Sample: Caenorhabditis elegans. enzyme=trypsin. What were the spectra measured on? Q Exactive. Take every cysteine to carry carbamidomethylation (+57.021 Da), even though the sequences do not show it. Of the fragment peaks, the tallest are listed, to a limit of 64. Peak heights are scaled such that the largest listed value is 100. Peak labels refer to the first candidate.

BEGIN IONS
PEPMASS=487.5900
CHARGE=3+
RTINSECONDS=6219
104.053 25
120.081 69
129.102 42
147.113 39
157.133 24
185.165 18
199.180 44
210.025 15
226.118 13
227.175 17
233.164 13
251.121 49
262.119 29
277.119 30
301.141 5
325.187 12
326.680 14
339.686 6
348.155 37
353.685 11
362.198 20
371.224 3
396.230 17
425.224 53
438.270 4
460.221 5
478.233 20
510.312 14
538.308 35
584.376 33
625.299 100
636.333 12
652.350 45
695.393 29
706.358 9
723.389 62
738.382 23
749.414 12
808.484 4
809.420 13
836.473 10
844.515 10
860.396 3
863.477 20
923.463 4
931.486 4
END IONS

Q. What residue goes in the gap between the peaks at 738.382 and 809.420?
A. The step is 71.038; alanine (A) has residue mass 71.037 and matches it.

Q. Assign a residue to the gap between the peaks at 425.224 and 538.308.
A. The gap is 113.084, which matches leucine or isoleucine (L/I), residue mass 113.084.

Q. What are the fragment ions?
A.
- y1, 147.113
- y4, 478.233
- y5, 625.299
- y6, 738.382
- y7, 809.420
- y8, 923.463
- b4, 425.224
- b5, 538.308
- b6, 652.350
- b6^2, 326.680
- b7, 723.389
- b7^2, 362.198
- b8, 836.473
- y1-H2O, 129.102
- y4-H2O, 460.221
- b7-NH3, 706.358
- b7-NH3^2, 353.685
- a5, 510.312
- a7, 695.393
- int(FE), 277.119
- int(FEA), 348.155
- immonium M, 104.053
- immonium F, 120.081

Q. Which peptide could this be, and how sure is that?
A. RPNGLNAIFEAMK
Confidence: probable

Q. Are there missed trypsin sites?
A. Missed sites: 0.

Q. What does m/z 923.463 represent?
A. Peak m/z 923.463 -> y8: the last 8 residues (NAIFEAMK), charge 1+.